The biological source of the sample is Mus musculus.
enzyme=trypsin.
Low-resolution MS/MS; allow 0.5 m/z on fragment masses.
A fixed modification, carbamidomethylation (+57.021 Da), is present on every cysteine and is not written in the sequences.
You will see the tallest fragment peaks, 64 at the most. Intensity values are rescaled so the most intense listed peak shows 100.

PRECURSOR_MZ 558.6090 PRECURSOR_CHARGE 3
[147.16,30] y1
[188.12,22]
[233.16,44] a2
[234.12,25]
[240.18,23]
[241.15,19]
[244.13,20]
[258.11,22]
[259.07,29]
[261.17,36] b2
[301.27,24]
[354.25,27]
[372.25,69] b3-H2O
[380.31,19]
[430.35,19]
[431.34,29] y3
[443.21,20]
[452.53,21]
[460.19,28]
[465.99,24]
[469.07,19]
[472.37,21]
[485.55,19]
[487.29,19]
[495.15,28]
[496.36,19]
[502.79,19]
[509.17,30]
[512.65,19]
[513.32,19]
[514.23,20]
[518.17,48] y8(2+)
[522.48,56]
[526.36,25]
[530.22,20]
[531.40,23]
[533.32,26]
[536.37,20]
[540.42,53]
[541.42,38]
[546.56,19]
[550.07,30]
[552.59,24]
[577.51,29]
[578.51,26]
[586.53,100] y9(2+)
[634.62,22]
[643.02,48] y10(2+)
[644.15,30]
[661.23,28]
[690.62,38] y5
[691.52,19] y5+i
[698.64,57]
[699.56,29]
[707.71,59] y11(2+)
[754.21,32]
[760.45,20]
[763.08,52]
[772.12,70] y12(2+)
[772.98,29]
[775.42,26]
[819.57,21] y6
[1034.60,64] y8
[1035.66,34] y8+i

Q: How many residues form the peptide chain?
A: Number of residues: 13.

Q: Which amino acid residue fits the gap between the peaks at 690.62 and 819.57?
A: A residue mass of 129.04, that of glutamate (E), matches the observed gap of 128.95.

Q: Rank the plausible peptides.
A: MEELHSQEMQKRK
Confidence: 0.99

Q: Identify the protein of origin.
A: Splicing factor, proline- and glutamine-rich (Sfpq, Q8VIJ6), residues 541 to 553.

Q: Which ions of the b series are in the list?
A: b2.

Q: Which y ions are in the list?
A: y1, y3, y5, y6, y8, y9, y10, y11 and y12.